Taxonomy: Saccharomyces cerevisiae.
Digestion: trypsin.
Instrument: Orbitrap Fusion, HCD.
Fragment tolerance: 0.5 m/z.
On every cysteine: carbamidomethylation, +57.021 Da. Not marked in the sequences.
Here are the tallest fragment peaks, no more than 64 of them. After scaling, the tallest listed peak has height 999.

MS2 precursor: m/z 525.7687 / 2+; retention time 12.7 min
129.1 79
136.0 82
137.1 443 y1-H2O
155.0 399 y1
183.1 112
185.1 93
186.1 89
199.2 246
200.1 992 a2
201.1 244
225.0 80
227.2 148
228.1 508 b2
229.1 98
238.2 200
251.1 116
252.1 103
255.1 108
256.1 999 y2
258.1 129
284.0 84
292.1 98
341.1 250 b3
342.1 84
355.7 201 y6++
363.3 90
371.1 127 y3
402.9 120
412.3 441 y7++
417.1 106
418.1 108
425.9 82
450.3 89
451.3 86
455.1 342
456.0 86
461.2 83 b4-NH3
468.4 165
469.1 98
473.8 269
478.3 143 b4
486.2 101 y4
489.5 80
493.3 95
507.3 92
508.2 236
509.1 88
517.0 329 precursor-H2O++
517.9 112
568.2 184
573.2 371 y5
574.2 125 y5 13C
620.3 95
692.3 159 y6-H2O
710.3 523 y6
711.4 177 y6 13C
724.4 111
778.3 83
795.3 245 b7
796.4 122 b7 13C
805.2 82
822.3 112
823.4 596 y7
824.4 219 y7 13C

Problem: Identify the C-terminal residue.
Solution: K (lysine).

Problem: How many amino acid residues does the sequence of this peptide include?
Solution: Length: 9 residues.

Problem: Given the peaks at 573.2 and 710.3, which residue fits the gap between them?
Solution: gap=137.1; residue=histidine (H); residue mass=137.1

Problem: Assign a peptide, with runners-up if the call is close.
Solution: NLLHSDDTK[Label:13C(6)15N(2)]
Confidence: 99%